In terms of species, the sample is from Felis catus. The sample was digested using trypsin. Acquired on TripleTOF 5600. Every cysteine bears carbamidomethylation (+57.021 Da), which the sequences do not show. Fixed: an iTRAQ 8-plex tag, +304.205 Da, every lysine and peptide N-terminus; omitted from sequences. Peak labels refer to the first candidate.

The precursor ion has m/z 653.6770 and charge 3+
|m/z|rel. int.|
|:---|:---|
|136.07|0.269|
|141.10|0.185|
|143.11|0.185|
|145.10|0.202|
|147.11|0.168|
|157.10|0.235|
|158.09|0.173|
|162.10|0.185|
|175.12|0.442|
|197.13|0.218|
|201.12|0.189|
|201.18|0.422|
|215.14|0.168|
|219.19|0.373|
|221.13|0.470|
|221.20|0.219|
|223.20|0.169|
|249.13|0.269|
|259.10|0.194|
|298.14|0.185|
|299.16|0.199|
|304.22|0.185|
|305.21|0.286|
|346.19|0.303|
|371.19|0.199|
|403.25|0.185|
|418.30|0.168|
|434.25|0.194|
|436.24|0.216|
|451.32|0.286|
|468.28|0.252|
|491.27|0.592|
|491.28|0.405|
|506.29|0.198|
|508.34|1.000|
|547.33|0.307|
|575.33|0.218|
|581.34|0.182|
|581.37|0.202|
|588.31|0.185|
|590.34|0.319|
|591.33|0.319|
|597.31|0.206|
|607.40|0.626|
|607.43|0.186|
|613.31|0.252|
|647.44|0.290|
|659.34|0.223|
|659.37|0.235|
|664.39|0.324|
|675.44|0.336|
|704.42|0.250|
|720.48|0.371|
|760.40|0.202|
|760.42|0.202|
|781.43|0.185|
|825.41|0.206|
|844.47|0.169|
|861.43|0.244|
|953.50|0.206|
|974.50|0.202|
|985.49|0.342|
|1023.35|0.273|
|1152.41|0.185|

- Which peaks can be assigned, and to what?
  136.07 = Y immonium | 158.09 = y1-NH3 | 175.12 = y1 | 305.21 = intact tag | 346.19 = y3 | 468.28 = b1 | 581.37 = b2 | 588.31 = y5 | 659.34 = y6 | 664.39 = b3-H2O | 760.40 = y7 | 861.43 = y8 | 985.49 = b6

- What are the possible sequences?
  YLTMGDLTTALEGNR
Confidence in the match: almost certain

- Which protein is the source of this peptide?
  Branched-chain-amino-acid aminotransferase (BCAT1, A0ABI7XPE7), residues 381 to 395.